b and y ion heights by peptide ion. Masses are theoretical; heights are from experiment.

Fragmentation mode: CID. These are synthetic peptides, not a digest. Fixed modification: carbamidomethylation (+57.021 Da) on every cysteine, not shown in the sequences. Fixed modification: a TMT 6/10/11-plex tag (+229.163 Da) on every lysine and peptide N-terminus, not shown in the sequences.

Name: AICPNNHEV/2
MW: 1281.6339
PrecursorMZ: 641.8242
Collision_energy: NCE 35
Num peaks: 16
301.207 3 b1
384.188 5 y3
414.291 5 b2
435.182 1 y7^2
498.231 2 y4
518.763 32 b7^2
574.322 27 b3
583.285 100 b8^2
612.274 5 y5
671.375 1 b4
709.326 4 y6
785.418 6 b5
869.357 2 y7
899.461 18 b6
982.441 1 y8
1036.520 3 b7

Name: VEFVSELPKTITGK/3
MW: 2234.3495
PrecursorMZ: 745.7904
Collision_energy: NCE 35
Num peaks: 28
329.239 9 b1
376.276 4 y1
433.297 11 y2
458.281 18 b2
534.345 24 y3
553.371 2 y6^2
601.897 100 y7^2
605.350 17 b3
647.429 13 y4
658.439 48 y8^2
704.418 21 b4
722.961 8 y9^2
748.477 3 y5
766.477 25 y10^2
791.450 9 b5
794.971 18 b10^2
816.011 17 y11^2
851.513 17 b11^2
889.545 32 y12^2
902.037 19 b12^2
920.493 33 b6
930.548 4 b13^2
954.066 40 y13^2
1033.577 34 b7
1105.734 3 y6
1202.787 16 y7
1315.871 2 y8
1531.946 2 y10

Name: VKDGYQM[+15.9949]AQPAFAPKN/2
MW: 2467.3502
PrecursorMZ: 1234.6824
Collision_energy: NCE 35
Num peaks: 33
490.319 1 y2
587.371 60 y3
658.409 25 y4
660.353 3 y10^2
686.497 11 b2
748.403 10 b9^2
801.523 100 b3
805.477 11 y5
832.448 3 b11^2
858.545 4 b4
876.514 5 y6
905.982 6 b12^2
941.500 8 b13^2
973.567 73 y7
990.027 2 b14^2
1021.608 12 b5
1070.567 7 y15^2
1101.625 7 y8
1149.667 16 b6
1168.656 31 b15^2
1172.662 10 y9
1296.702 8 b7
1319.698 2 y10
1367.739 10 b8
1447.756 2 y11
1495.798 64 b9
1592.851 1 b10
1610.820 1 y12
1663.888 8 b11
1667.841 22 y13
1782.868 5 y14
1810.956 22 b12
1881.993 38 b13

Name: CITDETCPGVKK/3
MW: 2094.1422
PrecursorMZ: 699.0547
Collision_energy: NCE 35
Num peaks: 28
367.270 5 y2^2
376.276 16 y1
390.201 23 b1
416.805 6 y3^2
445.315 4 y4^2
493.842 100 y5^2
503.285 13 b2
573.857 18 y6^2
604.333 12 b3
624.381 39 y7^2
688.902 50 y8^2
719.360 69 b4
733.534 19 y2
746.416 12 y9^2
796.940 37 y10^2
832.602 8 y3
848.402 20 b5
853.482 35 y11^2
860.444 13 b11^2
889.624 7 y4
949.450 15 b6
986.676 34 y5
1109.480 17 b7
1146.707 3 y6
1247.755 2 y7
1263.555 2 b9
1362.623 3 b10
1376.797 1 y8

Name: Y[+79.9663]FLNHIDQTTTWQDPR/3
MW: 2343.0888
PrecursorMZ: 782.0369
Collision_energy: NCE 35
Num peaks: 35
272.172 25 y2
473.200 3 b1
492.731 11 b5^2
502.743 2 y8^2
515.257 1 y4
549.273 6 b6^2
566.773 1 y9^2
606.786 11 b7^2
620.268 2 b2
624.286 1 y10^2
670.816 4 b8^2
680.828 2 y11^2
701.337 4 y5
721.339 10 b9^2
733.352 14 b3
749.358 9 y12^2
771.863 1 b10^2
802.384 4 y6
806.379 2 y13^2
822.387 2 b11^2
847.395 5 b4
903.432 4 y7
915.427 2 b12^2
936.455 2 y15^2
979.456 7 b13^2
984.454 4 b5
1004.480 4 y8
1036.969 100 b14^2
1085.496 1 b15^2
1097.538 3 b6
1132.538 4 y9
1212.565 2 b7
1247.565 6 y10
1340.624 1 b8
1360.649 1 y11

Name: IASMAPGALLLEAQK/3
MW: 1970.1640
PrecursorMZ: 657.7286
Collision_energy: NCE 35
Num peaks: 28
343.254 21 b1
376.276 98 y1
409.253 4 y5^2
414.291 6 b2
465.795 9 y6^2
501.323 4 b3
504.334 100 y2
522.337 13 y7^2
557.855 9 y8^2
575.371 68 y3
586.366 11 y9^2
632.364 15 b4
670.411 2 y11^2
703.401 47 b5
704.414 79 y4
735.931 34 y12^2
779.447 9 y13^2
800.454 9 b6
814.966 26 y14^2
817.498 23 y5
857.475 6 b7
928.512 19 b8
930.582 8 y6
1041.596 21 b9
1043.666 4 y7
1154.681 15 b10
1267.765 4 b11
1268.778 4 y10